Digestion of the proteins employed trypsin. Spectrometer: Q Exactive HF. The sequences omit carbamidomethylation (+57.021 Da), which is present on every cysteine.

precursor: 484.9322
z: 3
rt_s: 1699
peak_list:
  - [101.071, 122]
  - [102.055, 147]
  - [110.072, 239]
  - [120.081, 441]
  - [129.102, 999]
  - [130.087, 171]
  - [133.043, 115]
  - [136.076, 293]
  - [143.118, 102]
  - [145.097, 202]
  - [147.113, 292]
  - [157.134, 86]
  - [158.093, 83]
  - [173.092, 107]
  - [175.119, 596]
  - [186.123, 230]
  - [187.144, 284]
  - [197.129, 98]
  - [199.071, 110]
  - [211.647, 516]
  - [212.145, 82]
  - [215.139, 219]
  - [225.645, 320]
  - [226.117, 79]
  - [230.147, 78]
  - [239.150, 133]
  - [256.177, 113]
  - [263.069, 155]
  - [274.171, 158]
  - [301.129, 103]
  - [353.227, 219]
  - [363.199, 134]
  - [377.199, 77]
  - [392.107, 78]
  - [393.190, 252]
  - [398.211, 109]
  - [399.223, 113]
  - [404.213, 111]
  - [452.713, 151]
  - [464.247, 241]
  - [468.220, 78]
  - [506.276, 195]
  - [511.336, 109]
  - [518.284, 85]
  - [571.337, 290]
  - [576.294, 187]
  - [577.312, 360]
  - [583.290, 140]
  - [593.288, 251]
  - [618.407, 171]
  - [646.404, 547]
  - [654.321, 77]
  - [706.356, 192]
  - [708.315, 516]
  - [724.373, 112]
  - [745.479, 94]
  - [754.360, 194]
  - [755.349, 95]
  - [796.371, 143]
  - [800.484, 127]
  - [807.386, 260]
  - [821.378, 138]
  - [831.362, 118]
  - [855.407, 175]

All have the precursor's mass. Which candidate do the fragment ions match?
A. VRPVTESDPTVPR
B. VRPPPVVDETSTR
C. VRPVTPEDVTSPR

The answer is B, VRPPPVVDETSTR. Counting the matched b and y ions gives 4 for A, 12 for B and 3 for C.

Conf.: confident, 99%
Fragment assignments: 175.119 y(1) | 646.404 b(6) | 708.315 y(6) | 120.081 b(2)-NH3++ | 225.645 b(4)++ | 807.386 y(7) | 593.288 y(5) | 464.247 y(4) | 353.227 b(3) | 618.407 a(6) | 274.171 b(5)++ | 102.055 E immonium | 363.199 y(3) | 239.150 b(2)-NH3 | 256.177 b(2) | 745.479 b(7) | 158.093 y(1)-NH3
Likely interfering peptide: M[Oxidation]DEALSMR, 2+, precursor 484.71. Ions: 263.069 b(2) | 393.190 y(3) | 506.276 y(4) | 577.312 y(5) | 706.356 y(6) | 821.378 y(7)